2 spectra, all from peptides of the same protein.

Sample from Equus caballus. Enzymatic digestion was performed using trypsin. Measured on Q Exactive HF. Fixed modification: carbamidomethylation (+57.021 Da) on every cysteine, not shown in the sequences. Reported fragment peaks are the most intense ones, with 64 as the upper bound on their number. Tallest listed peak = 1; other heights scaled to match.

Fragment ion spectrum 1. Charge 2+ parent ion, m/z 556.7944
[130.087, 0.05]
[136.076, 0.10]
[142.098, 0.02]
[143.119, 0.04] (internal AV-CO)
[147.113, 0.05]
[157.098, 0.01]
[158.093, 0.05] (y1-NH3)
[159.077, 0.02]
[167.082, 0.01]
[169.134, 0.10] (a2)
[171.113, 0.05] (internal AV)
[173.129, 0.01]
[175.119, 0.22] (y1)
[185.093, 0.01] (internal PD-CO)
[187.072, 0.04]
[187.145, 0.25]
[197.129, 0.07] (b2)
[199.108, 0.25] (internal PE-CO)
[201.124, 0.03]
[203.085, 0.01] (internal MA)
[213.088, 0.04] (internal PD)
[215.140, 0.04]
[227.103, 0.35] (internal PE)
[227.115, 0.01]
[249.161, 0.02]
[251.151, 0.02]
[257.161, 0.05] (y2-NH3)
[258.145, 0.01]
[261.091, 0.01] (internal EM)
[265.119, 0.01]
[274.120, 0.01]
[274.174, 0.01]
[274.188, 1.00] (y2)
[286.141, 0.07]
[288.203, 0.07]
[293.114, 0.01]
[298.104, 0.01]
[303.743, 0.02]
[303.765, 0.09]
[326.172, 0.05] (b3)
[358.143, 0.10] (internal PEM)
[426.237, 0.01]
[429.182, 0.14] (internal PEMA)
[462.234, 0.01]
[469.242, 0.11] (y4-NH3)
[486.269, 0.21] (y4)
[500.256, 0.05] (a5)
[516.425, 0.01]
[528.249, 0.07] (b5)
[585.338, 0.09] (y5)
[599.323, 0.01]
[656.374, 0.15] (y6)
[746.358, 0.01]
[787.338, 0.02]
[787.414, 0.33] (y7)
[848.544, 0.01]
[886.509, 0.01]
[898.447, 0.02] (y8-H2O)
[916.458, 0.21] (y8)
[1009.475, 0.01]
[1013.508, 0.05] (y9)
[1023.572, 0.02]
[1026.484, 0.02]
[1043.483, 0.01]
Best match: VPEMAVPDVR (99%)

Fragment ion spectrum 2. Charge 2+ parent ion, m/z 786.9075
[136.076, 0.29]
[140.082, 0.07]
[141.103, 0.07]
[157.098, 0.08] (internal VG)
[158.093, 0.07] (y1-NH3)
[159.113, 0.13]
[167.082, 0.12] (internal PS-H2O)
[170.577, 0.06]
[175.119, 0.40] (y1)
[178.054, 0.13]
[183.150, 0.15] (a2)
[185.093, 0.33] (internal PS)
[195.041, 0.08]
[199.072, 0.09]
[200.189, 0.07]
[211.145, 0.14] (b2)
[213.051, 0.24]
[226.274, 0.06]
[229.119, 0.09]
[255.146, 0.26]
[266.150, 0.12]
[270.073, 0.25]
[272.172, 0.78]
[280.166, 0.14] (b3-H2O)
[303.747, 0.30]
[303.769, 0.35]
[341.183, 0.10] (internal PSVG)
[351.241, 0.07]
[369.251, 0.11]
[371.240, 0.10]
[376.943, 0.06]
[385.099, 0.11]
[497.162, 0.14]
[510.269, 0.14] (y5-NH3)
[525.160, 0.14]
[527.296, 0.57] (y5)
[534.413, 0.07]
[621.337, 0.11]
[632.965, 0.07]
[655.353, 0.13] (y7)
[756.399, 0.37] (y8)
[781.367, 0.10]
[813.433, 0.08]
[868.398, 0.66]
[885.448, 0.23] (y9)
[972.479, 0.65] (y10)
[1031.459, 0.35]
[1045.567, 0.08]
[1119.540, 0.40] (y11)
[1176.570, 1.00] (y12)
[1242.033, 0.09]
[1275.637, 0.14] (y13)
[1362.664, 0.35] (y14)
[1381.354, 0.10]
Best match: LPSVGFSETGAPGPTR (98%)

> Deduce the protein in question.
Periaxin (PRX, A0A3Q2I4C1).

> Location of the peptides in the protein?
VPEMAVPDVR (692-701), LPSVGFSETGAPGPTR (1393-1408).

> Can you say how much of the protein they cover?
26 of 1417 residues covered (2%).